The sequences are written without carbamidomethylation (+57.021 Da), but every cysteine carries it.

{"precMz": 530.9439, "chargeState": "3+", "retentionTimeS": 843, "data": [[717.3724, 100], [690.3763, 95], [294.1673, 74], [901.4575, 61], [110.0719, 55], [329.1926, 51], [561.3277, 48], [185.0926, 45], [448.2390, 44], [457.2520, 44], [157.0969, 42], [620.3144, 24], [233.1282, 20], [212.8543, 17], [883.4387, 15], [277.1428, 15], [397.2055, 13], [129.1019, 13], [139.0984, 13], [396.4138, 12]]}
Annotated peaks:
ion	m/z
y3 +PGR	329.1926
y4 +Q	457.2520
y5 +Y	620.3144
y6 +P	717.3724
y8 +PS	901.4575
b2 +RH	294.1673
b4 +PG	448.2390
b5 +L	561.3277
b6 +E	690.3763
y8-H2O	883.4387
b2-NH3	277.1428
int(PS-CO)	157.0969
int(PS)	185.0926
int(PGLE)	397.2055
imm(H)	110.0719
Potential peptides:
#1 RHPGLEPSPYQPGR (0.99)
PTMs: none | Theoretical neutral mass: 1589.8063 Da | Bond coverage: 8 of 13 | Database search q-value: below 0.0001 | Precursor neutral mass: 1589.810 Da | Order taken from the database: R1-H2, P3-G4, P7-S8, P12-R14

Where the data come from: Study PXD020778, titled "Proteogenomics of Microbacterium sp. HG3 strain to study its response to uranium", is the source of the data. The sample was obtained from Microbacterium sp. Conditions of this sample: strain: HG3. enzyme=trypsin. Data were collected on Q Exactive HF.